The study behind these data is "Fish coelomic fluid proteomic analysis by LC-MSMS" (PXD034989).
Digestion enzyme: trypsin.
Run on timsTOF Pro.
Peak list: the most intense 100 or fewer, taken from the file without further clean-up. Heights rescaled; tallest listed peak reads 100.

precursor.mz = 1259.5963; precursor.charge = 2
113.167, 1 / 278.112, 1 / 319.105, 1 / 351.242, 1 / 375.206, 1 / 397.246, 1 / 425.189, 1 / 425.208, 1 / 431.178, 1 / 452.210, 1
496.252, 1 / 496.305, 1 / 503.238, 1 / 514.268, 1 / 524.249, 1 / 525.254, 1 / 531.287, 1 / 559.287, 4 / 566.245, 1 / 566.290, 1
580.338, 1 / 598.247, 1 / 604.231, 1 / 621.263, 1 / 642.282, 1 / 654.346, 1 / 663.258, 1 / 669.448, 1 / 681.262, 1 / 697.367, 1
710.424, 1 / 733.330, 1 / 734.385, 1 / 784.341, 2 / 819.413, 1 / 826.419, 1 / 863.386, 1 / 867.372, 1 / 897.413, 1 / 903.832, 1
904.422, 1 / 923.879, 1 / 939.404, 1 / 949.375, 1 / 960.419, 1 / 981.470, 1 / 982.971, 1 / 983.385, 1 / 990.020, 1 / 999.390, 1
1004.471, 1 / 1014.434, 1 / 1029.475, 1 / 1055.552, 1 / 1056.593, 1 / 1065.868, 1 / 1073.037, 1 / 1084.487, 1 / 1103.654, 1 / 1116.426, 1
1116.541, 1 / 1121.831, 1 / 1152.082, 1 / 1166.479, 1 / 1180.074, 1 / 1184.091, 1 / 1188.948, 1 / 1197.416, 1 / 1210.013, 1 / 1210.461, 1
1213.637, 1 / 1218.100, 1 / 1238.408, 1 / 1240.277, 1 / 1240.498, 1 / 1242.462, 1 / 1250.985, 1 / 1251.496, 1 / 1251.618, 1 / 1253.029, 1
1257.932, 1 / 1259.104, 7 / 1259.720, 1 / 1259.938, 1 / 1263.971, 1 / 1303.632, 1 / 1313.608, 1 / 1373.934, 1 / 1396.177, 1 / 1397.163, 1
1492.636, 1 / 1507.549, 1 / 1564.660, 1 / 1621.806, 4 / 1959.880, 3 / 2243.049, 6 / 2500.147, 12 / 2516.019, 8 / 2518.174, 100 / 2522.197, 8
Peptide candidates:
1) QFPSVPVSIVSDSYDIYNAC(cam)EK - low, 60%
Matched peaks:
ion	m/z
b20	2243.049
b5	559.287
b15	1621.806
y17	1959.880
y6	784.341
y5	621.263
y7	897.413